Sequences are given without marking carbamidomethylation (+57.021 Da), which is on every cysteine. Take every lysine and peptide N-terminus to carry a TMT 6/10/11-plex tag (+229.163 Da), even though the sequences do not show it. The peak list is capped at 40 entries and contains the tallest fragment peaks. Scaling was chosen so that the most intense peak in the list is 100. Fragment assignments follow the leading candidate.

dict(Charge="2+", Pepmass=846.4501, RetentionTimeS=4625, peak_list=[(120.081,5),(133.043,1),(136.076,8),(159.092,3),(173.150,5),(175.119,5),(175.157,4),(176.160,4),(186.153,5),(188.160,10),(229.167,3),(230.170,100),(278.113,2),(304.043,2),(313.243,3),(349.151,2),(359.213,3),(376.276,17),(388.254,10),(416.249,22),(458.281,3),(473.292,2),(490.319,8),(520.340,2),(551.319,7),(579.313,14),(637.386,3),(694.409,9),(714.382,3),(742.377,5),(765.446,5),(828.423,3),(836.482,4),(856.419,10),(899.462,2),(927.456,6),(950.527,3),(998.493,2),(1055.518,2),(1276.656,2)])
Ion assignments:
  376.276 y(1)
  490.319 y(2)
  637.386 y(3)
  694.409 y(4)
  765.446 y(5)
  836.482 y(6)
  950.527 y(7)
  1276.656 y(9)
  416.249 b(1)
  579.313 b(2)
  742.377 b(3)
  856.419 b(4)
  927.456 b(5)
  998.493 b(6)
  1055.518 b(7)
  473.292 y(2)-NH3
  388.254 a(1)
  551.319 a(2)
  714.382 a(3)
  828.423 a(4)
  899.462 a(5)
  278.113 int. YN
  349.151 int. YNA
  120.081 F immonium
  136.076 Y immonium
  159.092 W immonium
  230.170 cleaved tag
Ranking:
1. WYYNAAGFNK [99%]
Molecular formula: C76[13C]8H116N16[15N]2O19
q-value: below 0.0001
Organism: Mus musculus
Measured neutral mass: 1690.886 Da

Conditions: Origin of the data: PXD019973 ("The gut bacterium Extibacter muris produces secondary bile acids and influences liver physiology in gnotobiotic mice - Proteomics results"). The sample was prepared from Mus musculus. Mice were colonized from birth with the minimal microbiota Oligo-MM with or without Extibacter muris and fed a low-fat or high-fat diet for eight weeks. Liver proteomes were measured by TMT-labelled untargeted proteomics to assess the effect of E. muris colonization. Sample conditions: material: liver. Protein digestion was performed with trypsin. The mass spectrometer was Q Exactive HF.